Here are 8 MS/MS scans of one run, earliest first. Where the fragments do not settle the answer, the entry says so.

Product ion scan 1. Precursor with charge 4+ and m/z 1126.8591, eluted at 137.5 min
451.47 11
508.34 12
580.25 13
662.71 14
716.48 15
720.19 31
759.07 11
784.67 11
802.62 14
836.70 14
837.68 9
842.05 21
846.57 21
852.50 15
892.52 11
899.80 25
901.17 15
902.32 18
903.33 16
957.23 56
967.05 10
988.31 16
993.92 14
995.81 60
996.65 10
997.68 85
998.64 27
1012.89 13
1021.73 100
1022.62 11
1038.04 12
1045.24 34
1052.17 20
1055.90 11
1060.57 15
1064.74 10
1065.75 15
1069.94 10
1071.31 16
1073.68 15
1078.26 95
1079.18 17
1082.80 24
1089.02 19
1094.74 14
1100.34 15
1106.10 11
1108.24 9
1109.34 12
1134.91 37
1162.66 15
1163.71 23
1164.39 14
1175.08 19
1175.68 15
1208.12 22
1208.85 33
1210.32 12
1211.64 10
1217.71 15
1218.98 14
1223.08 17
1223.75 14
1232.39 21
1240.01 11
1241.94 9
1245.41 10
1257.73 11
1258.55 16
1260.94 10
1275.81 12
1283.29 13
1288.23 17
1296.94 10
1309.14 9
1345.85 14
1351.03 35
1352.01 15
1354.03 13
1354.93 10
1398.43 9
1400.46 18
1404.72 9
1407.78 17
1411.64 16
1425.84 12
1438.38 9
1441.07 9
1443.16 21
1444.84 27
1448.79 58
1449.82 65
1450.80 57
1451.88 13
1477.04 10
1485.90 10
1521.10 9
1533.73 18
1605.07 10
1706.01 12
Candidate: [TMTpro]-K[TMTpro]VEETQDEDDDELIFVGEISSSK[TMTpro]PAISNILNR picked at isotope +1, probability 55%
Measured neutral mass: 4503.407 Da (M+1 peak)
Peaks accounted for: {"716.48": "y6", "720.19": "b7 2+", "759.07": "y11 2+", "784.67": "b8 2+", "802.62": "y12 2+", "836.70": "b2", "837.68": "b2 iso1", "842.05": "b9 2+", "957.23": "b11 2+", "995.81": "y16 2+", "997.68": "y9", "998.64": "y9 iso1", "1021.73": "b12 2+", "1045.24": "y17 2+", "1078.26": "b13 2+", "1094.74": "b4", "1134.91": "b14 2+", "1175.08": "y19 2+", "1208.12": "b15 2+", "1257.73": "b16 2+", "1351.03": "b18 2+", "1354.03": "y22 2+"}

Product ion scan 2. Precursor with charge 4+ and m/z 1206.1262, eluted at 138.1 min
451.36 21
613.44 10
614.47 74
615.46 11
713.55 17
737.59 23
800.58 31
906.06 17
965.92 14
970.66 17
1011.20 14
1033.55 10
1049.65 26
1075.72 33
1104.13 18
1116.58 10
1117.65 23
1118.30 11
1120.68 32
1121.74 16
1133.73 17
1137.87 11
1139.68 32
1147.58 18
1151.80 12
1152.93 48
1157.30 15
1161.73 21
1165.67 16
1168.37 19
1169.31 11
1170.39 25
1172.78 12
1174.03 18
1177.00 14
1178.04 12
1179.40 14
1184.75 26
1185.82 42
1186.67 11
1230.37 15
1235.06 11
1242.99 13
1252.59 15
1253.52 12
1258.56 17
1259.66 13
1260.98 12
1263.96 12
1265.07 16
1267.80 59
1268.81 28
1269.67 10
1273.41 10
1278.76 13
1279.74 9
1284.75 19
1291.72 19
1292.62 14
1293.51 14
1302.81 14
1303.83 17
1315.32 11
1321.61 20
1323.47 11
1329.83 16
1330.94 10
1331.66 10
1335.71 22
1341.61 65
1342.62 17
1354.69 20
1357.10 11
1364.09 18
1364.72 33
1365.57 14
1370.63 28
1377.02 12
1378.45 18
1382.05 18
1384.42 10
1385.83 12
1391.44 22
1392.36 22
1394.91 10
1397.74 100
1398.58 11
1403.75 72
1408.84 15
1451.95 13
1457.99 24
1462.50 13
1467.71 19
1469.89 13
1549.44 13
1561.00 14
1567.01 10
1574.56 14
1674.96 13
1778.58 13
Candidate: RYSDLTTLVAFPSSSVYPTK[TMTpro]DEENNPLETEYGLSVYK[TMTpro], probability 99%
Modified residues: a TMTpro tag on K20 and a TMTpro tag on K37 | Bond coverage: 12 of 36 | Measured neutral mass: 4820.476 Da
Peaks accounted for: {"451.36": "y1", "614.47": "y2", "615.46": "y2 iso1", "713.55": "y3", "800.58": "y4", "970.66": "y6", "1049.65": "b9", "1120.68": "b10", "1121.74": "b10 iso1", "1133.73": "y7", "1185.82": "y26 3+", "1267.80": "b11", "1268.81": "b11 iso1", "1341.61": "b33 3+", "1364.72": "b12", "1365.57": "b12 iso1", "1382.05": "b22 2+", "1403.75": "b35 3+", "1549.44": "y21 2+"}

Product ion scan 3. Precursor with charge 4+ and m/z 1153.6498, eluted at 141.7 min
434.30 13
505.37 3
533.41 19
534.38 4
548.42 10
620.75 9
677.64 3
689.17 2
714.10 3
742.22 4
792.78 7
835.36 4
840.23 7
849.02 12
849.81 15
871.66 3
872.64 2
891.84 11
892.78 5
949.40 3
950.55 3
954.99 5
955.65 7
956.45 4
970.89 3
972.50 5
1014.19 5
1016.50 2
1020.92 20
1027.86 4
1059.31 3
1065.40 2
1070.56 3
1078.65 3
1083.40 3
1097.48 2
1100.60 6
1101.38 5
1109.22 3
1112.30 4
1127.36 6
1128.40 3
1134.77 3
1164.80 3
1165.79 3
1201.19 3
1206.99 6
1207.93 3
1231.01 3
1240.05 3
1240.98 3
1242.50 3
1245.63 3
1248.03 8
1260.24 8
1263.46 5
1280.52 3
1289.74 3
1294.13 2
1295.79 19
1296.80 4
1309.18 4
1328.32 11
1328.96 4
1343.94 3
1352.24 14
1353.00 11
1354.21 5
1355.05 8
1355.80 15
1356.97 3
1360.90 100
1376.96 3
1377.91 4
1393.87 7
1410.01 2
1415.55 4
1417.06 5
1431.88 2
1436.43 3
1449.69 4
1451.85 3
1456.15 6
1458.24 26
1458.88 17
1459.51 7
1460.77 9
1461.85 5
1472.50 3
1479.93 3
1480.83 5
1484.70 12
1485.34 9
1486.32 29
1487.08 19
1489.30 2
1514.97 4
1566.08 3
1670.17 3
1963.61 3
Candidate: [TMTpro]-EVPPPPK[TMTpro]ETLPDSGFSANIEDIN[Deamidated]EADLVRPLLPK[TMTpro], probability 60% / [TMTpro]-EVPPPPK[TMTpro]ETLPDSGFSAN[Deamidated]IEDINEADLVRPLLPK[TMTpro], probability 5%
The doubt is over which residue is modified.
Measured neutral mass: 4610.570 Da
Peaks accounted for, taking the likeliest candidate: {"434.30": "b1", "505.37": "a2", "533.41": "b2", "534.38": "b2 iso1", "548.42": "y2", "620.75": "y8 2+", "849.02": "b10 2+", "871.66": "y5", "872.64": "y5 iso1", "1027.86": "y6", "1240.05": "y8", "1240.98": "y8 iso1", "1295.79": "y30 3+", "1328.32": "y31 3+", "1352.24": "y22 2+", "1355.05": "y9", "1355.80": "b32 3+", "1360.90": "y32 3+", "1410.01": "y23 2+", "1458.24": "y24 2+", "1514.97": "y25 2+", "1670.17": "y12"}

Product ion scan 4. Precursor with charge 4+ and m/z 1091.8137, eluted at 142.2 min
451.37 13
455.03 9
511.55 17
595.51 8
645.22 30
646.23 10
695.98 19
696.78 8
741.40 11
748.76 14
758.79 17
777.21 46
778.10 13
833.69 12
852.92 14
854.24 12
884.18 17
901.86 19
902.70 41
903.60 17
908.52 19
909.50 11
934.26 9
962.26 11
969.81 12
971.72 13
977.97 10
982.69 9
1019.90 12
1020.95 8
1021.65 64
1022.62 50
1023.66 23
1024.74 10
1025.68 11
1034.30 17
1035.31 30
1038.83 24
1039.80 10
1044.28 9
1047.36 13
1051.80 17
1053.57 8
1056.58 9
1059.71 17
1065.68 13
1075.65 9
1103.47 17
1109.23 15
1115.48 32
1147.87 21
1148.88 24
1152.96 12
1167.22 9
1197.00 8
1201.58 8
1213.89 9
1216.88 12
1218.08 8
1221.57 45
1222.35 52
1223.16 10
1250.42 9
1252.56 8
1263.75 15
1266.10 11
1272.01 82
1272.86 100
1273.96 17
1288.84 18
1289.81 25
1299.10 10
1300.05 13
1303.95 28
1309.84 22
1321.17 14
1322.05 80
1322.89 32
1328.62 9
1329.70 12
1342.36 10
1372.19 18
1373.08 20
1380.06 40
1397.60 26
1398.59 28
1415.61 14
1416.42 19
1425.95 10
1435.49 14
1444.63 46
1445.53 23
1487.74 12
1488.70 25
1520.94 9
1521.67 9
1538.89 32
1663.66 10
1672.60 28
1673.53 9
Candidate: [TMTpro]-EMTNQLPAVTSGSTVTFDIEAVTLGTTSN[Deamidated]NEGGHFK[TMTpro] picked at isotope +1, probability 45% / [TMTpro]-EMTNQLPAVTSGSTVTFDIEAVTLGTTSNN[Deamidated]EGGHFK[TMTpro] picked at isotope +1, probability 35% / [TMTpro]-EMTNQLPAVTSGSTVTFDIEAVTLGTTSNNEGGHFK[TMTpro] picked at isotope +2, probability 5%
A deamidated peptide is hard to tell from a heavier isotope of the unmodified one.
Measured neutral mass: 4363.226 Da (M+1 peak)
Peaks accounted for, taking the likeliest candidate: {"451.37": "y1", "908.52": "b5", "909.50": "b5 iso1", "1021.65": "b6", "1022.62": "b6 iso1", "1035.31": "b17 2+", "1213.89": "b20 2+", "1221.57": "y20 2+", "1272.01": "y21 2+", "1288.84": "b9", "1289.81": "b22-H2O 2+", "1322.05": "y22 2+", "1372.19": "y23 2+", "1444.63": "y25 2+", "1487.74": "y26 2+"}

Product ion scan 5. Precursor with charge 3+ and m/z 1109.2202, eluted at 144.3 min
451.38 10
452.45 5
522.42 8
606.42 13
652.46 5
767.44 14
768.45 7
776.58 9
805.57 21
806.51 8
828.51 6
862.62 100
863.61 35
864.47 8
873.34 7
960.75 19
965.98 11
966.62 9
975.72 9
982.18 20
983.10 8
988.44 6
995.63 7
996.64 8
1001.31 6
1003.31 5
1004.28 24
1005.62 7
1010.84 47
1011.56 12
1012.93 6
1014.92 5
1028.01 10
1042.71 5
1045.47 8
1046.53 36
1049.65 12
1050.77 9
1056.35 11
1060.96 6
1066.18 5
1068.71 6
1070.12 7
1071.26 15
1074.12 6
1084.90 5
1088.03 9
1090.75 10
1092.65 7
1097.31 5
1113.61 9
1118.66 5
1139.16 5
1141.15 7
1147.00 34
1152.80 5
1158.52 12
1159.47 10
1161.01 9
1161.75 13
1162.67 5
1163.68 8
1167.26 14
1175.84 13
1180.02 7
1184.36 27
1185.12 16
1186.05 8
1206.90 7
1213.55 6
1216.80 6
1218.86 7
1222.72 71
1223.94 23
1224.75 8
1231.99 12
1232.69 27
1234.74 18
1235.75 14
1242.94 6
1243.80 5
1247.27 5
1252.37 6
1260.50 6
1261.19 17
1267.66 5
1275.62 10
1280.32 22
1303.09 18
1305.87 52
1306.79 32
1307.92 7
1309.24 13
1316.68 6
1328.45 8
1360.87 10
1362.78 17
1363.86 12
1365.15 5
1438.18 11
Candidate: [TMTpro]-MGIGLGSENAAGPC[Carbamidomethyl]N[Deamidated]WDEADIGPWAK[TMTpro], probability 55% / [TMTpro]-MGIGLGSENAAGPC[Carbamidomethyl]NWDEADIGPWAK[TMTpro] picked at isotope +1, probability 30% / [TMTpro]-MGIGLGSEN[Deamidated]AAGPC[Carbamidomethyl]NWDEADIGPWAK[TMTpro], probability 5%
Measured neutral mass: 3324.639 Da
Peaks accounted for, taking the likeliest candidate: {"451.38": "y1", "522.42": "y2", "606.42": "b3", "776.58": "b5", "805.57": "y4", "806.51": "y4 iso1", "862.62": "y5", "863.61": "y5 iso1", "975.72": "y6", "1010.84": "y15 2+", "1046.53": "y16 2+", "1049.65": "b8", "1050.77": "b8 iso1", "1090.75": "y7", "1118.66": "b19 2+", "1139.16": "y18 2+", "1161.75": "y8", "1162.67": "y8 iso1", "1163.68": "b9", "1167.26": "b20-H2O 2+", "1216.80": "b10-H2O", "1232.69": "b21 2+", "1234.74": "b10", "1235.75": "b10 iso1", "1247.27": "y20 2+", "1261.19": "b22 2+", "1275.62": "y21 2+", "1305.87": "b11", "1306.79": "b11 iso1", "1360.87": "y23 2+", "1362.78": "b12", "1363.86": "b12 iso1", "1438.18": "b25 2+"}

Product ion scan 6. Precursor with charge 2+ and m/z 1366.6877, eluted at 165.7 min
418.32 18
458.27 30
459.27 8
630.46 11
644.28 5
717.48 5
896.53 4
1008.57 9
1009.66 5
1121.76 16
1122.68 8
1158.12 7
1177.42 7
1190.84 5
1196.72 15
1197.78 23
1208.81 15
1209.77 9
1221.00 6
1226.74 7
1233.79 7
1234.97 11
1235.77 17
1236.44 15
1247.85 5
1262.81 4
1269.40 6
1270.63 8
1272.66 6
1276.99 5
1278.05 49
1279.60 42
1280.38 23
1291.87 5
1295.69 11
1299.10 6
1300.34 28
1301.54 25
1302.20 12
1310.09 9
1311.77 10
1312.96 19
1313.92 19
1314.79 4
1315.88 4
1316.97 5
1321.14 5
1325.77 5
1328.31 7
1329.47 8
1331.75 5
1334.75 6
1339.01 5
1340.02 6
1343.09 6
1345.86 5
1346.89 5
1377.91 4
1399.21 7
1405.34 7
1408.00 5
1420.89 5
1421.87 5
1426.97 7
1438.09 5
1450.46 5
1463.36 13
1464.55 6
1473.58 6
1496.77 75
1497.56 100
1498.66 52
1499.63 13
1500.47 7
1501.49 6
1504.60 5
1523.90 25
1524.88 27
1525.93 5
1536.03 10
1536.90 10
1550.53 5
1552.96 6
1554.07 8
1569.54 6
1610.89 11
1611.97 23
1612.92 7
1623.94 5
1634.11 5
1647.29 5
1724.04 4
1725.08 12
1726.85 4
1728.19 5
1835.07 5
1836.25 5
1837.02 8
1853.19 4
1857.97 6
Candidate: [TMTpro]-IPDSYQLSPDDYYILADPWR picked at isotope +1, probability 70%
Measured neutral mass: 2731.361 Da (M+1 peak)
Peaks accounted for: {"418.32": "b1", "458.27": "y3", "459.27": "y3 iso1", "630.46": "b3", "644.28": "y5", "717.48": "b4", "1008.57": "b6", "1009.66": "b6 iso1", "1121.76": "b7", "1122.68": "b7 iso1", "1190.84": "b8-H2O", "1196.72": "y9", "1208.81": "b8", "1209.77": "b8 iso1", "1311.77": "y10", "1420.89": "b10", "1426.97": "y11", "1523.90": "y12", "1524.88": "y12 iso1", "1536.03": "b11", "1536.90": "b11 iso1", "1610.89": "y13", "1724.04": "y14", "1835.07": "y15-NH3", "1836.25": "y15-NH3 iso1"}

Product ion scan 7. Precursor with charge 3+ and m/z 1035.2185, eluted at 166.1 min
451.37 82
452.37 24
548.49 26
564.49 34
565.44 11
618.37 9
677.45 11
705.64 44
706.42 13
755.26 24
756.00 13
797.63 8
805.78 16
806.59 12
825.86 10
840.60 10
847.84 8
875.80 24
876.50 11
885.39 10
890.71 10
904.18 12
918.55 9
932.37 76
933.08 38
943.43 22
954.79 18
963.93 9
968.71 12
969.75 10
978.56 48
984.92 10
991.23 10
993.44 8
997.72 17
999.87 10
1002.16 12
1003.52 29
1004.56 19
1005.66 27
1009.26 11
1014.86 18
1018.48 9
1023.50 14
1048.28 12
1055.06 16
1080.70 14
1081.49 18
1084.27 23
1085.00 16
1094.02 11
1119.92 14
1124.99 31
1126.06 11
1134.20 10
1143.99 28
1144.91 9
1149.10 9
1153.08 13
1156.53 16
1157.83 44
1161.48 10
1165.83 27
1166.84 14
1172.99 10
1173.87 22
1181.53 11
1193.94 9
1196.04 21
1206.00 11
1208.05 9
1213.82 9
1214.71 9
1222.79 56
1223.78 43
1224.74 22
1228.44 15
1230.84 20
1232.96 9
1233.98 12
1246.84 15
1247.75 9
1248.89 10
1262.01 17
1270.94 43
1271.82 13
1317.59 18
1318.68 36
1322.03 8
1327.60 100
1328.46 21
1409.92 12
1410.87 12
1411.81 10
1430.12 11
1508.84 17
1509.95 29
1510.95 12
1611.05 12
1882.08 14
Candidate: [TMTpro]-AEISNAIDQ[Deamidated]YVTGTIGEDEDLIK[TMTpro], probability 45% / [TMTpro]-AEISN[Deamidated]AIDQYVTGTIGEDEDLIK[TMTpro], probability 40%
The doubt is over which residue is modified.
Measured neutral mass: 3102.634 Da
Peaks accounted for, taking the likeliest candidate: {"451.37": "y1", "452.37": "y1 iso1", "564.49": "y2", "565.44": "y2 iso1", "618.37": "b3", "677.45": "y3 or a4", "705.64": "b4", "847.84": "y13 2+", "885.39": "b14 2+", "890.71": "b6", "1003.52": "b7", "1004.56": "b7 iso1", "1165.83": "y7", "1166.84": "y7 iso1", "1222.79": "y8", "1223.78": "y8 iso1", "1230.84": "b9-NH3", "1270.94": "b21 2+", "1327.60": "b22 2+", "1410.87": "b10", "1411.81": "b10 iso1", "1509.95": "b11", "1510.95": "b11 iso1", "1611.05": "b12", "1882.08": "b15"}

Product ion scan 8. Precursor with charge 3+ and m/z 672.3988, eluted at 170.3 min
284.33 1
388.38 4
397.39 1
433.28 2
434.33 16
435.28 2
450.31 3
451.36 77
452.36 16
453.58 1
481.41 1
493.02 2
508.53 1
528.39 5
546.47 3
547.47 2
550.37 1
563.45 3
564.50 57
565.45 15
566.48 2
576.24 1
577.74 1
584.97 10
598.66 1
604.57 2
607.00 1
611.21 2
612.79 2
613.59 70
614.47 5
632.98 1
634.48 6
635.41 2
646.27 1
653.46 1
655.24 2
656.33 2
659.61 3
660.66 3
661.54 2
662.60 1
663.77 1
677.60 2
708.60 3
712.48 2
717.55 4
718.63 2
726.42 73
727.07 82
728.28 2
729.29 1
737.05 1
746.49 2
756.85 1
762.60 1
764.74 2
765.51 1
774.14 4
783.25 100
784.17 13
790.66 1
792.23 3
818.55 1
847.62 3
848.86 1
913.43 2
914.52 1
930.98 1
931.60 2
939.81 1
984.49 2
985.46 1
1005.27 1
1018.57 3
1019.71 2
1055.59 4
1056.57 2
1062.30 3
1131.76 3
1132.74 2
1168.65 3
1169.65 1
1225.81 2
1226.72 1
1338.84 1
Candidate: [TMTpro]-ESLC[Trioxidation]QAALGLILK[TMTpro], probability 85%
Modified residues: a TMTpro tag on the N-terminus, trioxidation on C4 and a TMTpro tag on K13 | Bond coverage: 9 of 12 | Measured neutral mass: 2014.175 Da
Peaks accounted for: {"434.33": "b1", "435.28": "b1 iso1", "451.36": "y1", "452.36": "y1 iso1", "528.39": "b7 2+", "546.47": "y2-H2O", "547.47": "y2-H2O iso1", "564.50": "y2", "565.45": "y2 iso1", "584.97": "b8 2+", "604.57": "b9-H2O 2+", "613.59": "b9 2+", "634.48": "b3", "635.41": "b3 iso1", "659.61": "y3-H2O", "677.60": "y3", "717.55": "b11-H2O 2+", "726.42": "b11 2+", "774.14": "b12-H2O 2+", "783.25": "b12 2+", "847.62": "y5", "984.49": "b6", "985.46": "b6 iso1", "1055.59": "b7", "1056.57": "b7 iso1", "1168.65": "b8", "1169.65": "b8 iso1", "1225.81": "b9", "1226.72": "b9 iso1"}

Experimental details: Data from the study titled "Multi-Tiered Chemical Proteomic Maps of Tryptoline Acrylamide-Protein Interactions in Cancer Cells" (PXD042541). Taxonomy: Homo sapiens. Experimental condition: strain: Ramos; material: cells. Proteolytic enzyme: trypsin. Note that fragmentation was by CID. MS2 resolution: low (0.5 m/z tolerance).